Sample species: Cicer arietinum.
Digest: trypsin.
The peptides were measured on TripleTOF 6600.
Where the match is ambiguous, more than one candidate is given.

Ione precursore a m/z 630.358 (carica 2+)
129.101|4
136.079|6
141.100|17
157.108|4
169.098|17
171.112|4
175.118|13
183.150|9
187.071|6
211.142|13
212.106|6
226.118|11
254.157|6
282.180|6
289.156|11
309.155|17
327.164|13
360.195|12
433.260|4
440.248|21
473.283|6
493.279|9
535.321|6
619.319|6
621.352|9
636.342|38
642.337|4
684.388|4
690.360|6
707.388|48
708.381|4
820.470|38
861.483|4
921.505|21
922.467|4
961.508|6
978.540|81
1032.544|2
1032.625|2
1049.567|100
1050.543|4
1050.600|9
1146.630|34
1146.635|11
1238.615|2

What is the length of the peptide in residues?
It contains 12 residues.

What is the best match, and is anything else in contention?
#1 LPAGTIAYLANR - 0.99

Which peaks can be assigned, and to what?
175.12 y1 | 289.16 y2 | 360.20 y3 | 473.28 y4 | 636.34 y5 | 707.39 y6 | 820.47 y7 | 921.51 y8 | 978.54 y9 | 1049.57 y10 | 1146.63 y11 | 211.14 b2 | 282.18 b3 | 440.25 b5 | 157.11 y1-H2O | 619.32 y5-NH3 | 690.36 y6-NH3 | 961.51 y9-NH3 | 1032.54 y10-NH3 | 535.32 b6-H2O | 183.15 a2 | 621.35 parent-H2O++ | 141.10 internal PA-CO | 169.10 internal PA | 226.12 internal PAG | 327.16 internal PAGT

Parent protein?
Provicilin-like (LOC101510367, A0A1S2XYZ0), residues 247 to 258; number of other genes with the same peptide: 2.

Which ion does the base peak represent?
m/z 1049.567 is due to y10, that is, the last 10 residues (AGTIAYLANR), charge 1+.

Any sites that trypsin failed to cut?
No, none.